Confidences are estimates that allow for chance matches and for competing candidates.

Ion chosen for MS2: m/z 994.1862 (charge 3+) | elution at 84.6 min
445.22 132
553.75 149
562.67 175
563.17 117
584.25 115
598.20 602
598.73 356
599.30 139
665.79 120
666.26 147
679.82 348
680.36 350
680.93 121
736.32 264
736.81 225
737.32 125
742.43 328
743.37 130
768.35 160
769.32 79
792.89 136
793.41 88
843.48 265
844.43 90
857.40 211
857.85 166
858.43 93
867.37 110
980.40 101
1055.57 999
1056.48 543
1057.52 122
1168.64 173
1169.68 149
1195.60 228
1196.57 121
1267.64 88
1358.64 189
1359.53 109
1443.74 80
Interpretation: HRDFPDVLSGAYIIEVIPDTPAEAGGLK - 65%; else HRDFPDVISGAYIIEVIPDTPAEAGGLK - 35%
These differ only by I and L, which have the same mass.
Labelled peaks (first sequence):
ion	m/z
y11+	1055.57
b11++	598.20
y11+ M+1	1056.48
b12++	679.82
y8+	742.43
y9+	843.48
b13++	736.32
b11+	1195.60
b15++	857.40
b12+	1358.64
y12+	1168.64
b6+	768.35
y12+ M+1	1169.68
b14++	792.89
y5+	445.22
y8+ M+1	743.37
b11+ M+1	1196.57
b7+	867.37
b12+ M+1	1359.53
b8+	980.40
y9+ M+1	844.43
y13+	1267.64
a13+	1443.74
b6+ M+1	769.32

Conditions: For digestion, trypsin was used. MS2 fragmentation method: HCD. Fragments were measured at unit resolution, so match them within 0.5 m/z.